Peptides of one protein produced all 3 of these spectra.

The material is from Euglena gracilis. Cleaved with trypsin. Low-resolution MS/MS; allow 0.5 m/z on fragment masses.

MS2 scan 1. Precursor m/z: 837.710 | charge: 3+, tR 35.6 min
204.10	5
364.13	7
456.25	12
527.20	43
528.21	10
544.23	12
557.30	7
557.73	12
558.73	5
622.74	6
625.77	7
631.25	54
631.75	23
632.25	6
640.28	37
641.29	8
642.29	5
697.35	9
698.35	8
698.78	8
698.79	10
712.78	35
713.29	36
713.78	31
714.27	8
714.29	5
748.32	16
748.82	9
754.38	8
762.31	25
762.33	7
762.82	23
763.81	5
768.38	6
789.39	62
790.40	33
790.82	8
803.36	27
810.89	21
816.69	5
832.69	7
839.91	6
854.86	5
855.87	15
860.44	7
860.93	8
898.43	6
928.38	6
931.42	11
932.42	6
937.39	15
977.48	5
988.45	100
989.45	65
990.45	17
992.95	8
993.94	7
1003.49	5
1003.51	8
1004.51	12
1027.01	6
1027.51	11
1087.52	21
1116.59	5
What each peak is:
204.10 y2
364.13 y3
527.20 y4
528.21 y4 isotope
544.23 y9^2+
557.73 b10^2+
625.77 y10^2+
631.25 b11^2+
640.28 y5
641.29 y5 isotope
697.35 b6
713.29 b12^2+
762.31 b13^2+
768.38 b7
790.82 b14^2+
803.36 y6
854.86 b15^2+
928.38 b8
931.42 y7
932.42 y7 isotope
988.45 y8
989.45 y8 isotope
992.95 b17^2+
1087.52 y9
Top hit: VTHLM[+15.9949]VAC[+57.0215]EGM[+15.9949]YVGQYIYC[+57.0215]GK
Chance of being right: 99%

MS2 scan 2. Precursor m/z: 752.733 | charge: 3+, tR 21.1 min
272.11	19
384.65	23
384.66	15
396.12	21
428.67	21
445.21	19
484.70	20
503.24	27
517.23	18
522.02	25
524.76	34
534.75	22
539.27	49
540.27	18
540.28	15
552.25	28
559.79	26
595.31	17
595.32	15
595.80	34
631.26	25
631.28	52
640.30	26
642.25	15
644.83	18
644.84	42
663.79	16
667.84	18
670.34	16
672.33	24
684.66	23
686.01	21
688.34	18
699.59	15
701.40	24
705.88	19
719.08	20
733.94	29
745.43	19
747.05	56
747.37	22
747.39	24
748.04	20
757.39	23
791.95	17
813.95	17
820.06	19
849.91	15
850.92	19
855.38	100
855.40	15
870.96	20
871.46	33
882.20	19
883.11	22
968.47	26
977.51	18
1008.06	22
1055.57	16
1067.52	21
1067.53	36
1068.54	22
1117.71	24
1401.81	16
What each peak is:
384.65 y7^2+
484.70 y9^2+
503.24 b10^2+
517.23 y5
539.27 b11^2+ or b5-17
595.80 b12^2+
631.28 y6
644.84 b13^2+
701.40 b14^2+
747.05 parent-18^3+
813.95 b16^2+
850.92 y17^2+
855.38 y8
870.96 b17^2+
968.47 y9
977.51 a10
1055.57 b21^2+
1067.53 y10
1068.54 y10 isotope
1401.81 b14
Top hit: SRLAKASGAYAIVISHNPDTGK
Chance of being right: 99%

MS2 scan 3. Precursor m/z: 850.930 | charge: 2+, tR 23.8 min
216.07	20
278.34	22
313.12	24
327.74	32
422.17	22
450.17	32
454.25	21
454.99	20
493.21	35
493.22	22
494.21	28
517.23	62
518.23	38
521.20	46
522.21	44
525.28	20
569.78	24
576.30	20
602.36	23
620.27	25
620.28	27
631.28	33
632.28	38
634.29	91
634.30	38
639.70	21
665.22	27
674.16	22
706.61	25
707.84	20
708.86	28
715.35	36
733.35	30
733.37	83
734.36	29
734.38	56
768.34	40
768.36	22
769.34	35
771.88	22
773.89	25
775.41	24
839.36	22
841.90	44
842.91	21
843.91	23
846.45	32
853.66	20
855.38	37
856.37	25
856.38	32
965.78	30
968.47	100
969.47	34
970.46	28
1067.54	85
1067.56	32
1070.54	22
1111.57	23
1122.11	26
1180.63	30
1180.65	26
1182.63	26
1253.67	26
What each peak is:
216.07 b3
422.17 a5
450.17 b5
493.21 a6
517.23 y5
521.20 b6
631.28 y6
634.29 b7
715.35 b8-18
733.37 b8
734.36 b8 isotope
768.34 y7
771.88 y15^2+
841.90 parent-18^2+
846.45 b9
855.38 y8
856.37 y8 isotope
968.47 y9
969.47 y9 isotope
1067.54 y10
1070.54 b11
1180.63 y11
1253.67 a13
Top hit: ASGAYAIVISHNPDTGK
Chance of being right: 99%

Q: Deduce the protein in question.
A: 60S large subunit ribosomal protein uL2 (A0A7L5NWP8).

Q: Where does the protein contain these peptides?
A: VTHLMVACEGMYVGQYIYCGK (72-92), SRLAKASGAYAIVISHNPDTGK (124-145), ASGAYAIVISHNPDTGK (129-145).

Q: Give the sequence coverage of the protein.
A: Residues covered: 43; residues in the protein: 264; coverage: 16%.